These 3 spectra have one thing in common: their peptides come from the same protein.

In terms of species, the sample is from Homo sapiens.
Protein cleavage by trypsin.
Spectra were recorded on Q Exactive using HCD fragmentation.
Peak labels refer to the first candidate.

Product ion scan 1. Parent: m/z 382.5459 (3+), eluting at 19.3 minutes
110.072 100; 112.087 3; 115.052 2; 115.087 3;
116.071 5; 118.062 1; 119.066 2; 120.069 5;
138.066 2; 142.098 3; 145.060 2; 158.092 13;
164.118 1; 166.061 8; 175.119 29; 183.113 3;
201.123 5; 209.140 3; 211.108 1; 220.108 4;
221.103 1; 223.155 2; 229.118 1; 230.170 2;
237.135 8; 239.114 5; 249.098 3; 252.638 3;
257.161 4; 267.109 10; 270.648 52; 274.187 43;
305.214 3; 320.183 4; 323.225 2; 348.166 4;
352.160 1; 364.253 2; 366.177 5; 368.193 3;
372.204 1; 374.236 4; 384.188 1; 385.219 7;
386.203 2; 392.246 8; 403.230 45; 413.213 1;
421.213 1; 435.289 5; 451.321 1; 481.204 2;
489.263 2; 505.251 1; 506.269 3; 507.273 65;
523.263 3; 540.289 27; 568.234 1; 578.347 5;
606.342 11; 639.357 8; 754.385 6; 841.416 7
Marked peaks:
mz,ion
110.072,Imm-H
112.087,Imm-R-NH3
158.092,y1-NH3
175.119,y1
201.123,internal-EV-CO
209.140,internal-VH-CO
211.108,internal-EV-H2O
229.118,internal-EV
237.135,internal-VH
239.114,internal-HE-CO
249.098,internal-HE-H2O
257.161,y2-NH3
267.109,internal-HE
270.648,y4++
274.187,y2
305.214,tag ion
320.183,y5++
348.166,internal-VHE-H2O
352.160,internal-DVH
364.253,a1
366.177,internal-VHE
372.204,b4++
385.219,y3-H2O
386.203,y3-NH3
392.246,b1
403.230,y3
481.204,internal-DVHE
489.263,b2-H2O
507.273,b2
523.263,y4-NH3
540.289,y4
578.347,a3
606.342,b3
639.357,y5
754.385,y6
Suggested sequence: [+304.2071]-SDVHEVR, probability 99%

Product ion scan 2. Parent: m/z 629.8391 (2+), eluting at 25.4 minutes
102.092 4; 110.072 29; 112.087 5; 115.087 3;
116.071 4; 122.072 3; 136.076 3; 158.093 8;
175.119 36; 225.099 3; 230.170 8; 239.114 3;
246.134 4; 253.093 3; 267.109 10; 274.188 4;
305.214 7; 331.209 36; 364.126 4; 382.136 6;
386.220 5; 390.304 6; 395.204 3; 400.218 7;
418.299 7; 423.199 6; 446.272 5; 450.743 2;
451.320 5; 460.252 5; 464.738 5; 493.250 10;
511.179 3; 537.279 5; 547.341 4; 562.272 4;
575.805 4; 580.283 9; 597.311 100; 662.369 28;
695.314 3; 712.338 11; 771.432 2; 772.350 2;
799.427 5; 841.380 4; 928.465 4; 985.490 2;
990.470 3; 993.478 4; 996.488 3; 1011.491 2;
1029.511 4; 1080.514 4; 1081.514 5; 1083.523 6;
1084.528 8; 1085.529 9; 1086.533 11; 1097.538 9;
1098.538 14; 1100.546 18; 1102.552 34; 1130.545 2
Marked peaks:
mz,ion
110.072,Imm-H
112.087,Imm-R-NH3
158.093,y1-NH3
175.119,y1
225.099,internal-N[+0.9840]H-CO
239.114,internal-HE-CO
253.093,internal-N[+0.9840]H
267.109,internal-HE
274.188,y2
305.214,tag ion
331.209,y3
364.126,internal-EN[+0.9840]H-H2O
382.136,internal-EN[+0.9840]H
390.304,a1
400.218,b4++
418.299,b1
423.199,internal-HEGV
460.252,y4
464.738,b5++
493.250,b6++
511.179,internal-EN[+0.9840]HE
547.341,b2
580.283,y5-NH3
597.311,y5
662.369,b3
695.314,y6-NH3
712.338,y6
771.432,a4
799.427,b4
841.380,y7
928.465,b5
985.490,b6
Suggested sequence: [+304.2071]-IEN[+0.9840]HEGVR, probability 99%

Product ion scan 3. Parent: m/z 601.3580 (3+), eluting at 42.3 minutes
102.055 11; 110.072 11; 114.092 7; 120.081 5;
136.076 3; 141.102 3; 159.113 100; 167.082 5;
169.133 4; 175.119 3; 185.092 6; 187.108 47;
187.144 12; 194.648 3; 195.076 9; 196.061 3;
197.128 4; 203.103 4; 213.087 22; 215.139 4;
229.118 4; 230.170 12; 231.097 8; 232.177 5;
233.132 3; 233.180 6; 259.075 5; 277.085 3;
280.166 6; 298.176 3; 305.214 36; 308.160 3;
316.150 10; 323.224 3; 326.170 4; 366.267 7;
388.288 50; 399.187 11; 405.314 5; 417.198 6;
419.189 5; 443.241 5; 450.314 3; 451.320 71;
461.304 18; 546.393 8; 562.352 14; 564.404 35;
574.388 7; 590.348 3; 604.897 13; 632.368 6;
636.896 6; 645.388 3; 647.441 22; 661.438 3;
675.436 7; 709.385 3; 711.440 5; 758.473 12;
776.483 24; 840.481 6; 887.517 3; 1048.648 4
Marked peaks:
mz,ion
102.055,Imm-E
159.113,a2
187.108,b2
305.214,tag ion
316.150,b3
399.187,b4-H2O
417.198,b4
451.320,y1
546.393,y2-H2O
564.404,y2
604.897,y5-CH4SO++
636.896,y5++
647.441,y3-CH4SO
675.436,internal-LK[+304.2071]E
709.385,internal-K[+304.2071]EM[+15.9949]
711.440,y3
776.483,y4-CH4SO
840.481,y4
Suggested sequence: SVETLK[+304.2071]EM[+15.9949]IK[+304.2071], probability 99%

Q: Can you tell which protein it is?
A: Pyruvate kinase PKM (PKM, P14618).

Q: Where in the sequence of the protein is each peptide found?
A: SVETLKEMIK (57-66), SDVHEVR (249-255), IENHEGVR (271-278).

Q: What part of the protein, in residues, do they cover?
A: covered=25; length=531 residues; coverage=5%